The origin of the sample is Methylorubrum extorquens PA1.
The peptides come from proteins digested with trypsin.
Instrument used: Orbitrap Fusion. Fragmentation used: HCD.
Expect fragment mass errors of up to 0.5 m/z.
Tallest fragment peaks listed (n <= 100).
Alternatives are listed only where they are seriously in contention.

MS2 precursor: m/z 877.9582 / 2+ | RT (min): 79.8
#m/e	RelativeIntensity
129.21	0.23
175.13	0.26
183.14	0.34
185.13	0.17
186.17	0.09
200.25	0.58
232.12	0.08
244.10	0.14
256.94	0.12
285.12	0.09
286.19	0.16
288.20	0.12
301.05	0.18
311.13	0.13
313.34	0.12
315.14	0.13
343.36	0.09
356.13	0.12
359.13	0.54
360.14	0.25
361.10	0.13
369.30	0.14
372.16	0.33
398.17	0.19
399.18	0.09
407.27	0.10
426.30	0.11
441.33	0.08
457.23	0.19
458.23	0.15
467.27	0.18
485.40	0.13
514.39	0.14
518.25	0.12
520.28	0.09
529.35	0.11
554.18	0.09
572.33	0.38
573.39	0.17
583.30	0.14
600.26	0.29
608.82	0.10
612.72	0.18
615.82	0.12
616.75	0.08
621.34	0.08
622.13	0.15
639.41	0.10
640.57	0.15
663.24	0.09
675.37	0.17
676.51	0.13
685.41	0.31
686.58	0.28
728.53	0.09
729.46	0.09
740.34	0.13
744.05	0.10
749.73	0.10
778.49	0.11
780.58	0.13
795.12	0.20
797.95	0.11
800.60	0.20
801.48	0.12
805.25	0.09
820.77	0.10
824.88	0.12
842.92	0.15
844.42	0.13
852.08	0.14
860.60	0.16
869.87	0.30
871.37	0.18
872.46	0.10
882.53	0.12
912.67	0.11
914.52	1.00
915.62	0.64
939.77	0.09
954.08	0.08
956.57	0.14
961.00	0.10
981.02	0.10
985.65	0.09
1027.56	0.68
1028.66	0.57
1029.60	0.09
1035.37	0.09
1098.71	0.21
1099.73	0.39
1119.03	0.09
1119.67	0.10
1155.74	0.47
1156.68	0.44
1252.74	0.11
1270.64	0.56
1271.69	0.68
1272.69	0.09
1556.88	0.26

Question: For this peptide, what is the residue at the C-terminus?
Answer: Arginine, written R.

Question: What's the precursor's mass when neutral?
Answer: The neutral mass is 1753.902 Da, from (m/z − 1.00728) × 2.

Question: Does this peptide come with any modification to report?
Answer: Nope.

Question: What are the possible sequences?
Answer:
- AQGDLDGALNDLNVAIR [near certain]

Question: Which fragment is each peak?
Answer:
  175.13 y1
  183.14 b2-NH3
  200.25 b2
  288.20 y2
  359.13 y3
  372.16 b4
  441.33 y4-NH3
  457.23 a5
  467.27 b5-H2O
  514.39 y9^2
  572.33 y5
  573.39 y5 iso1
  583.30 b6-NH3
  600.26 b6
  685.41 y6
  778.49 y15^2
  800.60 y7
  801.48 y7 iso1
  914.52 y8
  915.62 y8 iso1
  1027.56 y9
  1028.66 y9 iso1
  1098.71 y10
  1155.74 y11
  1270.64 y12

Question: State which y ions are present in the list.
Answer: y1, y2, y3, y5, y6, y7, y8, y9, y10, y11, y12 and y15.

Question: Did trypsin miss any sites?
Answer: Count: 0.

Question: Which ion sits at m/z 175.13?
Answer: The peak at m/z 175.13 is assigned to y1, which represents the last residue (R), charge 1+.